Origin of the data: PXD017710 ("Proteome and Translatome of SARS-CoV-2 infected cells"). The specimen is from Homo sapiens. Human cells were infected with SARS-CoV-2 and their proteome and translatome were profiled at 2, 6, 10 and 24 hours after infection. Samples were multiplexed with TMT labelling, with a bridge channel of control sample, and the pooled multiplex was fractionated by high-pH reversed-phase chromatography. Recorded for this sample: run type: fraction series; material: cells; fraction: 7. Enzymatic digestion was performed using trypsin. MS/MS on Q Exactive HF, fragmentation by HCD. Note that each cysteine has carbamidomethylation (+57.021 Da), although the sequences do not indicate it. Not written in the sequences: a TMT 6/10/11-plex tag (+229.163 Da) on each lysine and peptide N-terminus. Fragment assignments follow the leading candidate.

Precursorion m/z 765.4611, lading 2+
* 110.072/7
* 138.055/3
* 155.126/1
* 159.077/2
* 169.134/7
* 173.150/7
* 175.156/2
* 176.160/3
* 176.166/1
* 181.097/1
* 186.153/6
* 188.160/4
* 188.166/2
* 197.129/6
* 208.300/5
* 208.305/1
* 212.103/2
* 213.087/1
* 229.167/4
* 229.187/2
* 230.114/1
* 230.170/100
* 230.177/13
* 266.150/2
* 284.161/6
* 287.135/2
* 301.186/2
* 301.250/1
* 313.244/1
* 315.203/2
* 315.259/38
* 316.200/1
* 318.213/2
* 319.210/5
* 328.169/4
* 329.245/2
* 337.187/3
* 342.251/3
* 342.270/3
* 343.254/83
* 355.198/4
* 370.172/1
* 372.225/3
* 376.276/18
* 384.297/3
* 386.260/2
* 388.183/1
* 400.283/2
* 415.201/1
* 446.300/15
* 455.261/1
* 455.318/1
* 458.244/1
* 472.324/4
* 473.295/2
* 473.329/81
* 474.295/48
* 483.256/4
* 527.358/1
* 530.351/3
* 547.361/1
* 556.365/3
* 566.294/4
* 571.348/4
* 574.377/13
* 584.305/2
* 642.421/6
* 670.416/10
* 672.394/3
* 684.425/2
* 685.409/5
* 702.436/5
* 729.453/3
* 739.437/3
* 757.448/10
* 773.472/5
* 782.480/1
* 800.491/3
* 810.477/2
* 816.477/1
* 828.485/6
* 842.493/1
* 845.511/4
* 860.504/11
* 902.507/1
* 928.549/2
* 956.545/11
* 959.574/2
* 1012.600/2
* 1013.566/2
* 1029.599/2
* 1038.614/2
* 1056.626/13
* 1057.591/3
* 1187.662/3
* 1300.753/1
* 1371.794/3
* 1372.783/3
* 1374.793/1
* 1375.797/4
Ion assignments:
| m/z | ion |
|---|---|
| 159.077 | int SA |
| 169.134 | int PV-CO |
| 197.129 | int PV |
| 212.103 | int QT-H2O |
| 230.114 | int QT |
| 230.170 | cleaved tag |
| 266.150 | int PVS-H2O |
| 284.161 | int PVS |
| 287.135 | int SAQ |
| 315.259 | a1 |
| 328.169 | int MPV |
| 343.254 | b1 |
| 355.198 | int PVSA |
| 376.276 | y1 |
| 388.183 | int SAQT |
| 415.201 | int MPVS |
| 446.300 | a2 |
| 455.318 | y2-H2O |
| 473.329 | y2 |
| 474.295 | b2 |
| 483.256 | int PVSAQ |
| 556.365 | y3-H2O |
| 571.348 | b3 |
| 574.377 | y3 |
| 584.305 | int PVSAQT |
| 642.421 | a4 |
| 670.416 | b4 |
| 684.425 | y4-H2O |
| 685.409 | y4-NH3 |
| 702.436 | y4 |
| 729.453 | a5 |
| 739.437 | b5-H2O |
| 757.448 | b5 |
| 773.472 | y5 |
| 800.491 | a6 |
| 810.477 | b6-H2O |
| 828.485 | b6 |
| 842.493 | y6-H2O |
| 860.504 | y6 |
| 928.549 | a7 |
| 956.545 | b7 |
| 959.574 | y7 |
| 1029.599 | a8 |
| 1038.614 | y8-H2O |
| 1056.626 | y8 |
| 1057.591 | b8 |
| 1187.662 | y9 |
Likeliest peptide: LMPVSAQTPK
Probability correct: 99%
Alternatives: -
PTMs: only the fixed ones
Calculated mass: 1528.9053 Da
Intensity explained: 80%
Backbone bonds with an ion: 9 of 9
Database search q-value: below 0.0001
Protein match: M-phase phosphoprotein 8 (MPHOSPH8, Q99549)
Location: 378-387
Species: Homo sapiens
Precursor neutral mass: 1528.908 Da
Stretches of unproven order: none